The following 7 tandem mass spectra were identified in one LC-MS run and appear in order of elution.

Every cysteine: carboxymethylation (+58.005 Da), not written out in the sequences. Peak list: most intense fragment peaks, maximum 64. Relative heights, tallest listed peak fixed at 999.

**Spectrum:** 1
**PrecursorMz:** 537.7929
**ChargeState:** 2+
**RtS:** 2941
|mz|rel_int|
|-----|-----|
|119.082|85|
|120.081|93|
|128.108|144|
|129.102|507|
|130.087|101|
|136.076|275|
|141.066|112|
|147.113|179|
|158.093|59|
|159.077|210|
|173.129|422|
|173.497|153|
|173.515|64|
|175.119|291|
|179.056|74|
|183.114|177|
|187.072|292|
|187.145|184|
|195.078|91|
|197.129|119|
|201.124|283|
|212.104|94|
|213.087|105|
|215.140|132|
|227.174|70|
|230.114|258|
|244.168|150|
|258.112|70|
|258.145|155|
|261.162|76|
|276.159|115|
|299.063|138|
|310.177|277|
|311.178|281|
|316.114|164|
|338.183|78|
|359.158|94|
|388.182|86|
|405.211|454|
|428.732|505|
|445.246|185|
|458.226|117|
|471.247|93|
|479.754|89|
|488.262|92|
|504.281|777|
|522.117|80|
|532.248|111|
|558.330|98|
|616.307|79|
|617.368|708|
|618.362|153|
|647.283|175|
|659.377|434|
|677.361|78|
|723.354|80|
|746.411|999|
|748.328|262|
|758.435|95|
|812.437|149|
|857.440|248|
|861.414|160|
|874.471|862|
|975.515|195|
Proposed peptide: VTQEIVTER
Assignment confidence: 99%
Alternatives: none found
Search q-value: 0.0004 | Protein match: Desmoglein-2 (DSG2, Q14126) | Location: 902-910
What each peak is: 746.411 (y6), 874.471 (y7), 504.281 (y4), 617.368 (y5), 428.732 (y7-H2O++), 405.211 (y3), 173.129 (a2), 175.119 (y1), 201.124 (b2), 311.178 (b3-H2O), 230.114 (int(TQ)), 857.440 (y7-NH3), 975.515 (y8), 183.114 (b2-H2O), 458.226 (b4), 212.104 (int(TQ-H2O)), 359.158 (int(TQE)), 488.262 (y8++), 479.754 (y8-NH3++), 388.182 (y3-NH3), 258.112 (int(QE)), 158.093 (y1-NH3)

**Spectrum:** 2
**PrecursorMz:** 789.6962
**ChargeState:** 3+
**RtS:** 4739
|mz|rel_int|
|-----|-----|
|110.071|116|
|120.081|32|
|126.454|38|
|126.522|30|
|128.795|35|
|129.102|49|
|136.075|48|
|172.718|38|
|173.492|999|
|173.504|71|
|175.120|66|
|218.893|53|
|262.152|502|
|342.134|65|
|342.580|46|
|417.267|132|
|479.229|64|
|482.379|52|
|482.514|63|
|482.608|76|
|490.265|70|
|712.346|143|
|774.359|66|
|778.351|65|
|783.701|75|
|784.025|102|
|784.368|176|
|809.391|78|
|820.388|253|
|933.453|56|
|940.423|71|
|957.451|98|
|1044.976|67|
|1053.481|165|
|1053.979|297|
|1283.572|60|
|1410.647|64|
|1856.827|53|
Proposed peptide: (-17.03)-QPYPSRPPFDNQHSQDLDSR
Assignment confidence: 90%
Alternatives: none found
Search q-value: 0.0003 | Protein match: Tight junction protein 1 (TJP1, Q07157) | Location: 1098-1117
What each peak is: 262.152 (y2), 1053.979 (b18++ iso1), 820.388 (y7), 1053.481 (b18++), 712.346 (b6), 110.071 (Imm-H), 784.025 (parent-NH3+++), 957.451 (y8), 809.391 (b7), 783.701 (parent-H2O+++), 940.423 (y8-NH3), 490.265 (y4), 1044.976 (b18-NH3++), 175.120 (y1), 774.359 (b13++), 1410.647 (b12), 479.229 (y8++), 136.075 (Imm-Y), 120.081 (Imm-F)

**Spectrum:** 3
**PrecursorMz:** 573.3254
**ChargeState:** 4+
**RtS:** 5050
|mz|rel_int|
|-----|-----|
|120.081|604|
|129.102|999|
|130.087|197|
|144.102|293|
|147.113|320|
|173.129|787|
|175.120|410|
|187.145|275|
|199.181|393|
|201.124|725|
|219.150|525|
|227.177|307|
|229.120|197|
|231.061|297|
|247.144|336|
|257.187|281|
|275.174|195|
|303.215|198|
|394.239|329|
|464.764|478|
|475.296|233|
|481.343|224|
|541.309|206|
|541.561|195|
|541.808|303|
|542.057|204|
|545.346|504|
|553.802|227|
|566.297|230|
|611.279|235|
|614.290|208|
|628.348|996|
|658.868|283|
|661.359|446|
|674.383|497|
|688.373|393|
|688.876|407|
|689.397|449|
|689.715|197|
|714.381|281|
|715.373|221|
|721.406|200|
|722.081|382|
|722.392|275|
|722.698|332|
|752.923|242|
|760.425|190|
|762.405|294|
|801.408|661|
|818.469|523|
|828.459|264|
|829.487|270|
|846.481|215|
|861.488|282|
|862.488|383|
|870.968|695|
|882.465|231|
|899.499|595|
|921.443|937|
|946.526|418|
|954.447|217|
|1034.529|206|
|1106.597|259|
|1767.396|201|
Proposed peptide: KPPVKPPTEPIGFDLEIEKR
Assignment confidence: 90%
Alternatives: none found
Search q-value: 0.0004 | Protein match: Targeting protein for Xklp2 (TPX2, Q9ULW0) | Location: 421-440
What each peak is: 870.968 (y15++), 120.081 (Imm-F), 545.346 (y4), 674.383 (y5), 175.120 (y1), 394.239 (y6++), 541.808 (y19++++ iso2), 658.868 (y11++), 714.381 (y12-H2O++), 1106.597 (y9), 553.802 (y9++), 541.309 (y19++++), 542.057 (y19++++ iso3), 721.406 (y19+++), 303.215 (y2), 541.561 (y19++++ iso1)

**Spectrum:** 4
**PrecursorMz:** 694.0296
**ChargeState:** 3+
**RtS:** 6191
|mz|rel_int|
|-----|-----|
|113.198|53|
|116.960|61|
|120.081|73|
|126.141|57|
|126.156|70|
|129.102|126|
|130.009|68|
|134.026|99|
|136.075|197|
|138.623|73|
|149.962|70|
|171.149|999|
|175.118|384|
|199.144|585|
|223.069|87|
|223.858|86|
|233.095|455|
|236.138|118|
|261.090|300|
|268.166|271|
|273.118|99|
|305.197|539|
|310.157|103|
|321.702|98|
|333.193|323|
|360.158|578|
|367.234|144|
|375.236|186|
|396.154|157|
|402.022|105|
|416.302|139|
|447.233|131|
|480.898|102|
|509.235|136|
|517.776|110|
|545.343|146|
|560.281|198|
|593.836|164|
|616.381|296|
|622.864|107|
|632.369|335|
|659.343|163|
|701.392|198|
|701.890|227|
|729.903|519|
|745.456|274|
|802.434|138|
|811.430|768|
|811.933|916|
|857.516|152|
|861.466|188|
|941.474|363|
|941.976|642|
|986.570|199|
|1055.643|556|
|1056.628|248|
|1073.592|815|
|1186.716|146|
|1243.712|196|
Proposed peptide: VVCVYGGTGISEQIAELKR
Assignment confidence: 99%
Alternatives: none found
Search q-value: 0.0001 | Protein match: Probable ATP-dependent RNA helicase DDX46 (DDX46, Q7L014) | Location: 476-494
What each peak is: 171.149 (a2), 811.933 (y15++ iso1), 1073.592 (y9), 811.430 (y15++), 941.976 (y17++ iso1), 199.144 (b2), 360.158 (b3), 729.903 (y14++), 233.095 (int(VC-CO)), 175.118 (y1), 941.474 (y17++), 261.090 (int(VC)), 616.381 (y5), 701.890 (y13++ iso1), 986.570 (y8), 701.392 (y13++), 136.075 (Imm-Y), 1243.712 (y11), 593.836 (y10++), 857.516 (y7), 545.343 (y4), 416.302 (y3), 802.434 (y15-H2O++), 273.118 (int(GGTG))

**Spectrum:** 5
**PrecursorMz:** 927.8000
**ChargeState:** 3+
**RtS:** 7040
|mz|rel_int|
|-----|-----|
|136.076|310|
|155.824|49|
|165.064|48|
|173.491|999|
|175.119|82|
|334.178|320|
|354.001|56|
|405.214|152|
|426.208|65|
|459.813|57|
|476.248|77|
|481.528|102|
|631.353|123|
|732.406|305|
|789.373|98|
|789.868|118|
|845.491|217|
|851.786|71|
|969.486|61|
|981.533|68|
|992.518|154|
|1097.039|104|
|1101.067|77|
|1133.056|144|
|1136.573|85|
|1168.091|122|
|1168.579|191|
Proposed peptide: IGYLAASQSFHEGTDVIM(+15.99)LTTNQIR
Assignment confidence: 90%
Alternatives: none found
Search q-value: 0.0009 | Protein match: AP-3 complex subunit delta-1 (AP3D1, O14617) | Location: 93-117
What each peak is: 334.178 (b3), 136.076 (Imm-Y), 732.406 (y6), 845.491 (y7), 992.518 (y8), 405.214 (int(GYLA)), 631.353 (y5), 1168.091 (y21++), 789.868 (b15++ iso1), 1097.039 (y19++), 789.373 (b15++), 175.119 (y1)

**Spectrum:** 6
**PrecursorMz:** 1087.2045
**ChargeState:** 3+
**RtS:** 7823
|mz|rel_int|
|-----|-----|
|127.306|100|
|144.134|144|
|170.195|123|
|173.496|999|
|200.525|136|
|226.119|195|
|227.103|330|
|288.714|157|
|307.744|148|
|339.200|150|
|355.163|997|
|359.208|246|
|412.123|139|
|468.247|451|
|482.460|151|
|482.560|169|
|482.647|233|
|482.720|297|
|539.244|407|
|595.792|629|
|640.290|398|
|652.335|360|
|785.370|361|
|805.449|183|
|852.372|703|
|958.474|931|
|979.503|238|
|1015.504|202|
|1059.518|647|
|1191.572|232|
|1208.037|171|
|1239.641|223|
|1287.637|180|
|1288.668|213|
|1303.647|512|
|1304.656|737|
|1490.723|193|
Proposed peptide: M(+15.99)QHLNPDPQLIPEQITTDITPECLVSPR
Assignment confidence: 90%
Alternatives: none found
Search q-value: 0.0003 | Protein match: Fermitin family homolog 2 (FERMT2, Q96AC1) | Location: 498-525
What each peak is: 355.163 (int(PEQ)), 958.474 (y8), 1304.656 (b11 iso1), 852.372 (b7), 1059.518 (y9), 595.792 (b10++), 1303.647 (b11), 468.247 (int(IPEQ)), 539.244 (b9++), 640.290 (b5), 652.335 (b11++), 227.103 (int(PE)), 359.208 (y3), 1191.572 (b21-NH3++), 226.119 (int(PQ)), 1287.637 (y11)

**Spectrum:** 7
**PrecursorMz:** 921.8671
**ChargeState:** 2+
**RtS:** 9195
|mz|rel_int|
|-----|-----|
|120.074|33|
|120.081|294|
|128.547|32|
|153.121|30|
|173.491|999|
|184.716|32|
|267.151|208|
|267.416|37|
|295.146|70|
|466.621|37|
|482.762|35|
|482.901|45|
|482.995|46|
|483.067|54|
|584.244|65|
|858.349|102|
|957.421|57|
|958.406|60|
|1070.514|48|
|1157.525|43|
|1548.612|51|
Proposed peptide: FFDCDSLVCLCEFK
Assignment confidence: 90%
Alternatives: none found
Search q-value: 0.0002 | Protein match: p21-activated protein kinase-interacting protein 1 (PAK1IP1, Q9NWT1) | Location: 229-242
What each peak is: 120.081 (Imm-F), 267.151 (a2), 858.349 (y6), 295.146 (b2), 584.244 (y4), 957.421 (y7), 1548.612 (y12), 1070.514 (y8), 1157.525 (y9)

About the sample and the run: Species sampled: Homo sapiens. BioID proximity labelling in immortalized human podocytes with BirA-tagged RhoA, Rac1 and Cdc42 baits. Baits cover wild-type, nucleotide-free and constitutively active forms to map interactors of each nucleotide state. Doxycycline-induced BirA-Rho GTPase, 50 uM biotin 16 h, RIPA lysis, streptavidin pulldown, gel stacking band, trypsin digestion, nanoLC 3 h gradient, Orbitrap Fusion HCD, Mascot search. Digested with trypsin. What were the spectra measured on? Orbitrap Fusion.